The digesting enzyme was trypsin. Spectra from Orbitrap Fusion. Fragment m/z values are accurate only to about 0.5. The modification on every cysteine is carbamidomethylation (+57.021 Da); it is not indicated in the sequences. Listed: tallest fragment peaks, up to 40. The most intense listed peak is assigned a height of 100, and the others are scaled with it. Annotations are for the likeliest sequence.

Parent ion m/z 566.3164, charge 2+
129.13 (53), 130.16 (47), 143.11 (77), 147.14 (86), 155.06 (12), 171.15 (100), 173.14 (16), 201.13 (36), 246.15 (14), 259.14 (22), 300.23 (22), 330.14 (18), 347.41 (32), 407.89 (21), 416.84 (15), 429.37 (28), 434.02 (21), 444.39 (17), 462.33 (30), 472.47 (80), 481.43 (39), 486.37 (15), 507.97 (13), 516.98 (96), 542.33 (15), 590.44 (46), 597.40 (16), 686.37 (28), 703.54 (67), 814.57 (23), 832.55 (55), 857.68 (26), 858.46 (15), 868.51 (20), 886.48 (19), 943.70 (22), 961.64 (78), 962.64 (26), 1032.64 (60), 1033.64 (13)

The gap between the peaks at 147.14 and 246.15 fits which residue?
They sit 99.01 apart, and that matches valine (V) (residue mass 99.07).

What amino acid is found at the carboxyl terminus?
Lysine, K.

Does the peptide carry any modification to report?
Nope.

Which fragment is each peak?
- y1-18, 129.13
- a2, 143.11
- y1, 147.14
- b2, 171.15
- y2, 246.15
- b3, 300.23
- y3, 347.41
- y7-18^2+, 407.89
- y7^2+, 416.84
- b4, 429.37
- y4, 462.33
- y8^2+, 481.43
- y9-18^2+, 507.97
- y9^2+, 516.98
- b5, 542.33
- y5, 590.44
- y6, 703.54
- y7-18, 814.57
- y7, 832.55
- b8-18, 868.51
- b8, 886.48
- y8, 961.64
- y8 13C, 962.64
- y9, 1032.64
- y9 13C, 1033.64

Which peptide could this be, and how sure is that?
{"VAEELKDTVK": 0.99}

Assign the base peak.
m/z 171.15, ion b2, the first 2 residues (VA), charge 1+.

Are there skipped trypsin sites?
Missed cleavages: 1; C-terminal to K6.

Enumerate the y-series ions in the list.
y1, y2, y3, y4, y5, y6, y7, y8 and y9.

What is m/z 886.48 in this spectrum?
Peak at m/z 886.48, assigned b8: the first 8 residues (VAEELKDT), charge 1+.